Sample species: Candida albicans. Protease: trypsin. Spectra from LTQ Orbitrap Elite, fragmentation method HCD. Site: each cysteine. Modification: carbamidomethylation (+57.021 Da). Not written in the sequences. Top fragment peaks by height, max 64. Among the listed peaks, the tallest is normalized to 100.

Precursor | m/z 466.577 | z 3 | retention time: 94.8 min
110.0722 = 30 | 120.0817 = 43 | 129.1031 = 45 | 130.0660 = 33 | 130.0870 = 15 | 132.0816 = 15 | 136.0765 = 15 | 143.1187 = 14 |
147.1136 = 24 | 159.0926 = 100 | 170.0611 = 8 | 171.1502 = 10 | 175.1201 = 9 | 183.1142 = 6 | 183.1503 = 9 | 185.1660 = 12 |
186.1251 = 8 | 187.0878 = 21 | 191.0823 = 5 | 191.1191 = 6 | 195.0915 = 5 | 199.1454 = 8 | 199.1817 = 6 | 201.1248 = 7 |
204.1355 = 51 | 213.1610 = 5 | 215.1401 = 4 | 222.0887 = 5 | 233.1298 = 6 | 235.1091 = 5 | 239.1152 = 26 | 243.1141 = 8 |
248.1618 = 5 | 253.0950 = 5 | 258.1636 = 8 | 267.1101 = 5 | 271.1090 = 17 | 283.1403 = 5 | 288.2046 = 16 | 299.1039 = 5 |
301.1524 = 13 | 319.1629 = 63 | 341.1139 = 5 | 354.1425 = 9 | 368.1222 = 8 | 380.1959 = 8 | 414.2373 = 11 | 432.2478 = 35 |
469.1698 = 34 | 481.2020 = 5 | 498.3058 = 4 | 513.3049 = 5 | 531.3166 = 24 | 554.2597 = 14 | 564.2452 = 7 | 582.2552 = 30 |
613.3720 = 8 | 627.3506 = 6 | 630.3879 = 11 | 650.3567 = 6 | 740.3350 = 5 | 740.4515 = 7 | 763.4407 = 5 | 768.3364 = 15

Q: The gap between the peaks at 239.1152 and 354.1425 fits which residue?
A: Gap of 115.0273 observed, consistent with residue mass 115.0269 for aspartate (D).

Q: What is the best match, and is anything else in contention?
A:
1. THDDLWVVLN(+0.98)GK	99%

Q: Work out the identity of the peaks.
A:
- 159.0926: immonium W
- 319.1629: y3
- 204.1355: y2
- 129.1031: y1-H2O
- 432.2478: y4
- 469.1698: b4
- 582.2552: b5
- 110.0722: immonium H
- 239.1152: b2
- 531.3166: y5
- 147.1136: y1
- 130.0870: y1-NH3
- 768.3364: b6
- 554.2597: a5
- 301.1524: y3-H2O
- 185.1660: internal-VL-CO
- 414.2373: y4-H2O
- 630.3879: y6
- 171.1502: internal-VV-CO
- 354.1425: b3
- 199.1454: internal-VV
- 368.1222: internal-HDD
- 186.1251: y2-H2O
- 564.2452: b5-H2O
- 253.0950: internal-HD
- 740.3350: a6
- 213.1610: internal-VL

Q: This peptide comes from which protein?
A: Cyb5p (CYB5, A0A1D8PQP7), residues 19 to 30.